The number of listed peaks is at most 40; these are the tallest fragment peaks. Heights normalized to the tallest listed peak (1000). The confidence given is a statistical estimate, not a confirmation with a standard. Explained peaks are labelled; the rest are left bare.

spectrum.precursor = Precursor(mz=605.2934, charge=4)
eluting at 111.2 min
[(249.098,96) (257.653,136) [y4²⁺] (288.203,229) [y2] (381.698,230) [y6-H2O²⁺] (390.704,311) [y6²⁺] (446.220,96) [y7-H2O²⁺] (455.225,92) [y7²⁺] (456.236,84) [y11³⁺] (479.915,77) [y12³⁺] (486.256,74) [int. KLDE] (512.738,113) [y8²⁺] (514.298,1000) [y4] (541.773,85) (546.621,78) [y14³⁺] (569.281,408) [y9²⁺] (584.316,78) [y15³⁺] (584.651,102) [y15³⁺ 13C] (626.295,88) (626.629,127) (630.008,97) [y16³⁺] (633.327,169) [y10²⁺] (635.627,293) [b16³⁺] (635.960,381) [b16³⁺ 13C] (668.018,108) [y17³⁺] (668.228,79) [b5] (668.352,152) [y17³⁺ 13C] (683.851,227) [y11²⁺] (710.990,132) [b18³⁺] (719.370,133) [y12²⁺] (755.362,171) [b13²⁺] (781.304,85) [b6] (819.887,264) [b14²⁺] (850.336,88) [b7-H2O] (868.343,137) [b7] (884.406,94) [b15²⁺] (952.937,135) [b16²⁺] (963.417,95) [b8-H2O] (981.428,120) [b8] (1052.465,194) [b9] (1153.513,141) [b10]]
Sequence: C[+39.9949]IC[+57.0215]NHLSLATKLDEEHPELR (0.70)

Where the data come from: The sample under study is from Mus musculus. Sample details: run type: fraction series; strain: C57BL/6; material: hippocampus; extract: synaptosome fraction; treatment: DSSO cross-linking; fraction: SCX fraction 18. The protease here was trypsin. Measured on LTQ Orbitrap Elite (CID).